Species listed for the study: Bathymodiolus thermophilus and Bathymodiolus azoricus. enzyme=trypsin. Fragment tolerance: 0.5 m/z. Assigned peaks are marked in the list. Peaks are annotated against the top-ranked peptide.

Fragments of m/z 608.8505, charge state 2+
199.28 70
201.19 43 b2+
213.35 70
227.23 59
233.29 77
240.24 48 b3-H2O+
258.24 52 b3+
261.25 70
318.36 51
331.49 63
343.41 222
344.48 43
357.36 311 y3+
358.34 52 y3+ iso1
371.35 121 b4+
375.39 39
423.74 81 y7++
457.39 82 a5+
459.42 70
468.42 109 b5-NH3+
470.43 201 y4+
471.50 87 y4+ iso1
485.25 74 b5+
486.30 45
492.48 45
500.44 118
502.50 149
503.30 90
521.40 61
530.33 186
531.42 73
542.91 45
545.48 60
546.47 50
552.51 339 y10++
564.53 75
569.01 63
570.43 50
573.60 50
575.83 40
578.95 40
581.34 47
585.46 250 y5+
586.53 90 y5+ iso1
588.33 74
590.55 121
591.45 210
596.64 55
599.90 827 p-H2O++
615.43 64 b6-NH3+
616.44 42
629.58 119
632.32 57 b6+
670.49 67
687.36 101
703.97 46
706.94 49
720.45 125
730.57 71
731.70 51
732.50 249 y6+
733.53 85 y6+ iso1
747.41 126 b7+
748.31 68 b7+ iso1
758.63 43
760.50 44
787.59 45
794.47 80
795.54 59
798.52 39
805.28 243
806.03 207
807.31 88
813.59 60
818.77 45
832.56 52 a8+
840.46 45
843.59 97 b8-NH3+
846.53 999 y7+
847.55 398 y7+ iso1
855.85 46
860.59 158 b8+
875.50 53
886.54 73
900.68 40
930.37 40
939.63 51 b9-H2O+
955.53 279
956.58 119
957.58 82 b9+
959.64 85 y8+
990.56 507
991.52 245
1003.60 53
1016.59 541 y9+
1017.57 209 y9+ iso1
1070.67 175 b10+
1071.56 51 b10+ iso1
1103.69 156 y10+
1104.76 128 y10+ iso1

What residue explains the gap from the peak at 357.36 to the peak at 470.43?
A residue mass of 113.08, that of leucine or isoleucine (L/I), matches the observed gap of 113.07.

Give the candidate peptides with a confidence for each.
ISGINFDLPLK
Match confidence: 0.99
Other possibilities: none found

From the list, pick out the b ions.
b2, b3, b4, b5, b6, b7, b8, b9 and b10.